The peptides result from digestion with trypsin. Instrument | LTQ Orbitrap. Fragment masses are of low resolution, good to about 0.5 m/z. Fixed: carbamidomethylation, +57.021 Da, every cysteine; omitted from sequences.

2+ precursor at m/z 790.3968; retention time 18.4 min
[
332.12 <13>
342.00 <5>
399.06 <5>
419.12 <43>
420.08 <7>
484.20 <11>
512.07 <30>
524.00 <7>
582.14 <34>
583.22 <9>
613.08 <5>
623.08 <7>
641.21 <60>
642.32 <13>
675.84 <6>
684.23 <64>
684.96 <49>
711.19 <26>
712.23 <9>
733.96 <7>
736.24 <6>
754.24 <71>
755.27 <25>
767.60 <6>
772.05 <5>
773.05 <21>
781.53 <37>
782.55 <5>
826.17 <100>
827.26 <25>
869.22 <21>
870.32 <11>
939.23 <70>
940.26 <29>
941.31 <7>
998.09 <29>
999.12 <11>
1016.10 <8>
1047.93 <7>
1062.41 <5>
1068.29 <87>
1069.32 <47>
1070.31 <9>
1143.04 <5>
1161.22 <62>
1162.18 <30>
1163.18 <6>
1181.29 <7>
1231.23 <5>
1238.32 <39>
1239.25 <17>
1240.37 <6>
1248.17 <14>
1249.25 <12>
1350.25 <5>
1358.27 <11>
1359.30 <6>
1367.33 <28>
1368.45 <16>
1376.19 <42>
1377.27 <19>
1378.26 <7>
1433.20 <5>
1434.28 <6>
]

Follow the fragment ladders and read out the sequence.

Precursor: m/z 790.3968; charge: 2+; neutral mass: 1578.779 Da.

y ladder as read from the C-terminus, with water plus a proton (19.018) as the base:
y(n) 332.12: +313.10 = a gap (residues unknown)
y(n) 419.12: +87.00 = S
y(n) 582.14: +163.02 = Y
y(n) 711.19: +129.05 = E
y(n) 826.17: +114.98 = D
y(n) 939.23: +113.06 = L/I
y(n) 1068.29: +129.06 = E
y(n) 1181.29: +113.00 = L/I
y(n) 1238.32: +57.03 = G
y(n) 1367.33: +129.01 = E
From the last y ion to the intact peptide (MH+): 212.46 = a gap consistent with D + P, or L/I + V

Reading the b ions from the N-terminus, with a proton (1.007) as the start:
b(n) 342.00: +340.99 = a gap (residues unknown)
b(n) 399.06: +57.06 = G
b(n) 512.07: +113.01 = L/I
b(n) 641.21: +129.14 = E
b(n) 754.24: +113.03 = L/I
b(n) 869.22: +114.98 = D
b(n) 998.09: +128.87 = E
b(n) 1161.22: +163.13 = Y
b(n) 1248.17: +86.95 = S
Final b -> MH+ less water: 313.61 = a gap (residues unknown)

Reading, N- to C-terminus: [212.46 Da]EGLELDEYS[313.10 Da] (unresolved stretches are given as masses). L stands for leucine or isoleucine, which have the same mass.

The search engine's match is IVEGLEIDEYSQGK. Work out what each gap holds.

212.46 = IV (calculated 212.152)
313.10 = QGK (calculated 313.175)
Peptide mass: 1578.778 Da (calculated).

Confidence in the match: 0.99
Fragment matches:
* 332.12 = y(3)
* 342.00 = b(3)
* 399.06 = b(4)
* 419.12 = y(4)
* 420.08 = y(4) 13C
* 484.20 = a(5)
* 512.07 = b(5)
* 582.14 = y(5)
* 583.22 = y(5) 13C
* 613.08 = a(6)
* 623.08 = b(6)-H2O
* 641.21 = b(6)
* 642.32 = b(6) 13C
* 684.23 = y(12)²⁺
* 711.19 = y(6)
* 712.23 = y(6) 13C
* 733.96 = y(13)²⁺
* 736.24 = b(7)-H2O
* 754.24 = b(7)
* 755.27 = b(7) 13C
* 781.53 = p-H2O²⁺
* 826.17 = y(7)
* 827.26 = y(7) 13C
* 869.22 = b(8)
* 870.32 = b(8) 13C
* 939.23 = y(8)
* 940.26 = y(8) 13C
* 998.09 = b(9)
* 999.12 = b(9) 13C
* 1068.29 = y(9)
* 1069.32 = y(9) 13C
* 1161.22 = b(10)
* 1162.18 = b(10) 13C
* 1181.29 = y(10)
* 1238.32 = y(11)
* 1239.25 = y(11) 13C
* 1248.17 = b(11)
* 1249.25 = b(11) 13C
* 1358.27 = b(12)-H2O
* 1367.33 = y(12)
* 1368.45 = y(12) 13C